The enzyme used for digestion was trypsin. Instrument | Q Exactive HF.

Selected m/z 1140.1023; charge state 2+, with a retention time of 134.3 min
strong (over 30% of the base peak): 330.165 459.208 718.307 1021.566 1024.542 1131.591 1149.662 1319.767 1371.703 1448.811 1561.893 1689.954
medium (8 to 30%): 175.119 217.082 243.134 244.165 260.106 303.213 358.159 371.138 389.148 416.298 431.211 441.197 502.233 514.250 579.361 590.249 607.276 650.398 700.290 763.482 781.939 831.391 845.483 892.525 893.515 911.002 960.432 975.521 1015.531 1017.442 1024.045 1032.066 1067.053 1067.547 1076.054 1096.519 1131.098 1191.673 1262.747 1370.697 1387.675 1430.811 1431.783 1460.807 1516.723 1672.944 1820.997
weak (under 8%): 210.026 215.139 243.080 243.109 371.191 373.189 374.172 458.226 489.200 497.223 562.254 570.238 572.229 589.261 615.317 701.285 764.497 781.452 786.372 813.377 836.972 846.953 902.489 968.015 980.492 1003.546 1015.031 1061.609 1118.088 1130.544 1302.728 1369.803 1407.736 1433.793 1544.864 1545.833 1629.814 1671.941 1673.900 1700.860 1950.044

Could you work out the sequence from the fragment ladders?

Precursor neutral mass is 2278.190 Da (m/z 1140.1023, charge state 2+).

y ladder from the C-terminus, baseline water + proton = 19.018:
y2 303.213: +284.195 = a gap that may be K + R (this step gives no order)
y3 416.298: +113.085 = L/I
y4 579.361: +163.063 = Y
y5 650.398: +71.037 = A
y6 763.482: +113.084 = L/I
y7 892.525: +129.043 = E
y8 1021.566: +129.041 = E
y9 1149.662: +128.096 = K
y10 1262.747: +113.085 = L/I
y11 1319.767: +57.020 = G
y12 1448.811: +129.044 = E
y13 1561.893: +113.082 = L/I
y14 1689.954: +128.061 = Q
y15 1820.997: +131.043 = M
y16 1950.044: +129.047 = E
The whole peptide (MH+) lies 329.15 above the last y ion, matching a stretch of undetermined residues

b ladder, starting at 1.007 for a proton, read from the N-terminus:
b2 217.082: +216.075 = a gap that may be D + T, or E + S (this step gives no order)
b3 330.165: +113.083 = L/I
b4 459.208: +129.043 = E
b5 590.249: +131.041 = M
b6 718.307: +128.058 = Q
b7 831.391: +113.084 = L/I
b8 960.432: +129.041 = E
b10 1130.544: +170.112 = a gap that may be A + V, or G + L/I (this step gives no order)
b12 1387.675: +257.131 = a gap that may be A + W, or E + K, or R + T (this step gives no order)
b13 1516.723: +129.048 = E
b14 1629.814: +113.091 = L/I

Result: <gap 216.075>LEMQLEGLKEELAYL<gap 284.195>, incomplete where a mass is shown. L = Leu or Ile.

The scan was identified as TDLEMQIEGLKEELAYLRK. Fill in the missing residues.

216.075 = TD (calculated 216.075)
284.195 = RK (calculated 284.196)
Calculated mass 2278.188 Da; observed 2278.190 Da.

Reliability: very strong, 99%
Ion assignments: 215.14 = int LE-CO | 217.08 = b2 | 243.13 = int LE | 260.11 = int MQ | 303.21 = y2 | 330.17 = b3 | 358.16 = int DLE | 371.14 = int EMQ-H2O | 371.19 = int QIE | 373.19 = int MQI | 374.17 = int LEM | 389.15 = int EMQ | 416.30 = y3 | 431.21 = a4 | 441.20 = b4-H2O | 459.21 = b4 | 489.20 = int DLEM | 502.23 = int LEMQ | 562.25 = a5 | 579.36 = y4 | 590.25 = b5 | 650.40 = y5 | 700.29 = b6-H2O | 701.29 = b6-NH3 | 718.31 = b6 | 763.48 = y6 | 781.45 = y13²⁺ | 813.38 = b7-H2O | 831.39 = b7 | 836.97 = y14-NH3²⁺ | 845.48 = y14²⁺ | 892.53 = y7 | 902.49 = y15-NH3²⁺ | 911.00 = y15²⁺ | 960.43 = b8 | 975.52 = y16²⁺ | 980.49 = b17-NH3²⁺ | 1021.57 = y8 | 1032.07 = y17²⁺ | 1067.05 = b18²⁺ | 1067.55 = b18²⁺ 13C | 1130.54 = b10 | 1131.10 = precursor-H2O²⁺ | 1131.59 = precursor-NH3²⁺ | 1149.66 = y9 | 1262.75 = y10 | 1319.77 = y11 | 1387.68 = b12 | 1430.81 = y12-H2O | 1431.78 = y12-NH3 | 1448.81 = y12 | 1516.72 = b13 | 1544.86 = y13-NH3 | 1561.89 = y13 | 1629.81 = b14 | 1671.94 = y14-H2O | 1689.95 = y14 | 1821.00 = y15 | 1950.04 = y16